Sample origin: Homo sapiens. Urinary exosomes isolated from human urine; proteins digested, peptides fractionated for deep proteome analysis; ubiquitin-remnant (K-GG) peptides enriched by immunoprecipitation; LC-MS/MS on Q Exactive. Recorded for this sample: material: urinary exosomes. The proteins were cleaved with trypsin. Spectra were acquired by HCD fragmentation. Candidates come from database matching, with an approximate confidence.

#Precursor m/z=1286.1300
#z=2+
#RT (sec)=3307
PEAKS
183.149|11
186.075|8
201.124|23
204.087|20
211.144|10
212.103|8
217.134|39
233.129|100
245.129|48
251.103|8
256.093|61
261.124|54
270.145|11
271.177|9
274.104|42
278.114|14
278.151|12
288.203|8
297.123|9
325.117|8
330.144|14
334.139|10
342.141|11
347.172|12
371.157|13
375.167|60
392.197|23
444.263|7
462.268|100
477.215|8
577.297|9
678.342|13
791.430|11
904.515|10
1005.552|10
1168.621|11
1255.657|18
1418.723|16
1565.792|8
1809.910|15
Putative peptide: ASDIPYNPFFYSYTLLTDSSIR at M+1
Posterior probability: 90%
Modified residues: none
Molecular formula: C120H172N26O37
Bonds covered: 13 of 21
Protein: Xaa-Pro aminopeptidase 2 (XPNPEP2, O43895)
Organism: Homo sapiens
Measured neutral mass: 2570.245 Da (M+1 peak)
Order not fixed by the main ion series: A1-D3, I4-N7, P8-F9, I21-R22
Peak identities: y2 +IR at 288.203 | y4 +SS at 462.268 | y5 +D at 577.297 | y6 +T at 678.342 | y7 +L at 791.430 | y8 +L at 904.515 | y9 +T at 1005.552 | y10 +Y at 1168.621 | y11 +S at 1255.657 | y12 +Y at 1418.723 | y13 +F at 1565.792 | y15 +PF at 1809.910 | b3 +ASD at 274.104 | y2-NH3 at 271.177 | y4-H2O at 444.263 | b3-H2O at 256.093 | internal PYN at 375.167 | internal PFF at 392.197